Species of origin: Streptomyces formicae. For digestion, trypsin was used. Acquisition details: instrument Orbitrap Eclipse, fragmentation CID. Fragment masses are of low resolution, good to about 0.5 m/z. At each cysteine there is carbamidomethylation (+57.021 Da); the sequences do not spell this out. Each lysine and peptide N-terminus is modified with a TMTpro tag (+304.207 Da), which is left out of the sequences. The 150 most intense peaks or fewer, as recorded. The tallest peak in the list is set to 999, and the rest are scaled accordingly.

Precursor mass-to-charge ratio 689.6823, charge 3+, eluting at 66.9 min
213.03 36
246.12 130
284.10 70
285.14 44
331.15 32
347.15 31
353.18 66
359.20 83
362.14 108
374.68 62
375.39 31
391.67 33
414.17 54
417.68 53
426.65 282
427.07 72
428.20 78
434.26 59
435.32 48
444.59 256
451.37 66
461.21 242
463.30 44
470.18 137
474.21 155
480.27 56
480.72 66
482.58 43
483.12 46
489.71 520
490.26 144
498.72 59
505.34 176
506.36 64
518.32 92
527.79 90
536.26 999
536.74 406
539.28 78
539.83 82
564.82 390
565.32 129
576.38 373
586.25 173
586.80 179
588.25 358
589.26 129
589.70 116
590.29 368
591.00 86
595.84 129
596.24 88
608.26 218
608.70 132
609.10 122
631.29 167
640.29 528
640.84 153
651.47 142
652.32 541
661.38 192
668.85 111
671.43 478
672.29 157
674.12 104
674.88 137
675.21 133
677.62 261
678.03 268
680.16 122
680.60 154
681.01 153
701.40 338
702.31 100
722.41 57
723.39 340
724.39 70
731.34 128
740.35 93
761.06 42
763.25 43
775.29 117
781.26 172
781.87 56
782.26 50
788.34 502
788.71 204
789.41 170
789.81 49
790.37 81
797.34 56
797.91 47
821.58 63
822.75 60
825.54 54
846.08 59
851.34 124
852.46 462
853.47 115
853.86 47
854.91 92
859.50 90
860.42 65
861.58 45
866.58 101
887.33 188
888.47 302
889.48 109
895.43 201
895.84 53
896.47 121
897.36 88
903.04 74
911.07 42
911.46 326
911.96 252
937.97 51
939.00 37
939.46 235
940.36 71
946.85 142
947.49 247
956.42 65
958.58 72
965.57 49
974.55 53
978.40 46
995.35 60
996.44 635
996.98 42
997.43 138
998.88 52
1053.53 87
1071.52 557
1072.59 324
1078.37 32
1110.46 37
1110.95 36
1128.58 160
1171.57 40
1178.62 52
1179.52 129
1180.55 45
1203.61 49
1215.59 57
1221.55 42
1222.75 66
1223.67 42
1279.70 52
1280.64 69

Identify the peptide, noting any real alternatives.
EAFAESGPDASLNDIAR
P(correct): 99%
Lower-ranked matches: none in contention

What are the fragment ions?
246.12: y(2), 359.20: y(3), 434.26: b(1), 474.21: y(4), 505.34: b(2), 506.36: b(2) 13C, 536.26: y(10)^2+, 564.82: y(11)^2+, 588.25: y(5), 589.26: y(5) 13C, 595.84: b(9)-H2O^2+, 608.26: y(12)^2+, 631.29: b(10)-H2O^2+, 640.29: b(10)^2+, 652.32: b(3), 674.88: b(11)-H2O^2+, 701.40: y(6), 702.31: y(6) 13C, 723.39: b(4), 724.39: b(4) 13C, 731.34: b(12)-H2O^2+, 740.35: b(12)^2+, 781.87: y(15)^2+, 788.34: y(7), 797.34: b(13)^2+, 852.46: b(5), 853.47: b(5) 13C, 854.91: b(14)^2+, 859.50: y(8), 911.46: b(15)^2+, 939.46: b(6), 940.36: b(6) 13C, 946.85: b(16)^2+, 974.55: y(9), 996.44: b(7), 1071.52: y(10), 1072.59: y(10) 13C, 1128.58: y(11), 1215.59: y(12), 1279.70: b(10)

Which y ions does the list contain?
y2, y3, y4, y5, y6, y7, y8, y9, y10, y11, y12 and y15.

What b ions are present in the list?
b1, b2, b3, b4, b5, b6, b7, b10, b12, b13, b14, b15 and b16.

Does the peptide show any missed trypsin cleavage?
The peptide contains none.